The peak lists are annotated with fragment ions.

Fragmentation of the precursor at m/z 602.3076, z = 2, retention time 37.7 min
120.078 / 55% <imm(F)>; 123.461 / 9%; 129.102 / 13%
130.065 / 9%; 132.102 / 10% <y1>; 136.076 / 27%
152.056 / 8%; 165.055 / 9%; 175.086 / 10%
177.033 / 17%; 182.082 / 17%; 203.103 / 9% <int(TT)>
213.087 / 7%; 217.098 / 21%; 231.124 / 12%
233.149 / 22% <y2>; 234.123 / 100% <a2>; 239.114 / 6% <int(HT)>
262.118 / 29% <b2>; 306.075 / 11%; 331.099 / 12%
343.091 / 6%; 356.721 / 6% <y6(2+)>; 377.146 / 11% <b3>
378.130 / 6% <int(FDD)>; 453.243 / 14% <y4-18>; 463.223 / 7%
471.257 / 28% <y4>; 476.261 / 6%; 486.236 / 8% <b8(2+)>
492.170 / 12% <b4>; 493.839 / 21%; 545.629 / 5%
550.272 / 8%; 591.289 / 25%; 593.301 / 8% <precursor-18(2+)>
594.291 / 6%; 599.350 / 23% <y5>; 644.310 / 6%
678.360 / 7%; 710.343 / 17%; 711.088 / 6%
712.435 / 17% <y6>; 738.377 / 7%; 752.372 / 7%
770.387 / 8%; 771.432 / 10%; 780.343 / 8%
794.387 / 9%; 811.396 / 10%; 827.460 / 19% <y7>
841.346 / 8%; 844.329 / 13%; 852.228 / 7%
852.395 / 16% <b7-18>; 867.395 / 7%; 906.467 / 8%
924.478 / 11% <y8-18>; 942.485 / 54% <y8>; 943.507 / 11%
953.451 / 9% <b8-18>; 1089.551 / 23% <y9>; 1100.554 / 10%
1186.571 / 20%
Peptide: NFDDIKHTTL [99%]
Theoretical neutral mass: 1202.5932 Da
Precursor mass error: +6.2 ppm
Cleavages seen: 8 of 9
Taxon: Homo sapiens
Residues the ladder does not order: H7-T8

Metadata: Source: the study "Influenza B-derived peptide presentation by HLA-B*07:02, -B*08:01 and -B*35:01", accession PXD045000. Sample source (organism): Homo sapiens. Digestion protocol: none (no protease). Spectra were acquired on Q Exactive.